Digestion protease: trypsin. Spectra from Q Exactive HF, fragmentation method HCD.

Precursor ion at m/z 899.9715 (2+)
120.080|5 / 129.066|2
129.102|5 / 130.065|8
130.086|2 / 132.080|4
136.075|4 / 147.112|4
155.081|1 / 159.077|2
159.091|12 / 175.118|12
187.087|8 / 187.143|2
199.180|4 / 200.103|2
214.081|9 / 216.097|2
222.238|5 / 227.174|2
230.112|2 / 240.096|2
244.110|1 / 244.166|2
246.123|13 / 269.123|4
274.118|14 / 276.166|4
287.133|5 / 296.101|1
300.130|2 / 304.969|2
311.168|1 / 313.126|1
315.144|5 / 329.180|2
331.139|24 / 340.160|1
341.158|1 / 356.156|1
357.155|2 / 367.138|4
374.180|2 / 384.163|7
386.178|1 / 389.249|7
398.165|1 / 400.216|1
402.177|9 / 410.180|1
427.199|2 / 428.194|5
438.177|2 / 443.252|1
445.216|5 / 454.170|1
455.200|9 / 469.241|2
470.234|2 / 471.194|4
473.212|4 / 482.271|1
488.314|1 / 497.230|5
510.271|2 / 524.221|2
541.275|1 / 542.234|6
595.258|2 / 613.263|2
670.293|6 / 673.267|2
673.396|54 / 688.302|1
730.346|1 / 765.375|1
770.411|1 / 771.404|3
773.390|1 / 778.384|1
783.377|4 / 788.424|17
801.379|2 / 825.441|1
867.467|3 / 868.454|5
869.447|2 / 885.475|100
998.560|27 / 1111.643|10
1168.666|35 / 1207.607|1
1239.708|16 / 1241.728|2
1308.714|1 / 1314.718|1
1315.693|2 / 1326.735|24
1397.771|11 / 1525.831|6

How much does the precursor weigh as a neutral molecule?
1797.928 Da, from (m/z − 1.00728) × 2.

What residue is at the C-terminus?
Arginine (R).

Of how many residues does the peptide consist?
Length: 18 residues.

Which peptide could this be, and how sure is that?
SWGAASAGLLPN[+0.9840]GQVLTR
Confidence in the match: confident, 99%

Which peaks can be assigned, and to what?
129.066: internal-GA, 159.077: internal-AS, 159.091: W immonium, 175.118: y1, 199.180: internal-LL-CO, 200.103: internal-GAA, 216.097: internal-SAG, 227.174: internal-LL, 230.112: internal-AAS, 244.110: internal-WG, 246.123: a2, 274.118: b2, 276.166: y2, 287.133: internal-GAAS, 313.126: b3-H2O, 315.144: internal-WGA, 329.180: internal-SAGL, 331.139: b3, 374.180: a4, 384.163: b4-H2O, 386.178: internal-WGAA, 389.249: y3, 398.165: internal-PN[+0.9840]GQ, 402.177: b4, 445.216: a5, 455.200: b5-H2O, 473.212: b5, 488.314: y4, 497.230: internal-PN[+0.9840]GQV, 542.234: b6-H2O, 670.293: b8-H2O, 673.396: y6, 688.302: b8, 770.411: y7-H2O, 771.404: y7-NH3, 773.390: a9, 783.377: b9-H2O, 788.424: y7, 801.379: b9, 867.467: y8-H2O, 868.454: y8-NH3, 885.475: y8, 998.560: y9, 1111.643: y10, 1168.666: y11, 1239.708: y12, 1308.714: y13-H2O, 1326.735: y13, 1397.771: y14, 1525.831: y16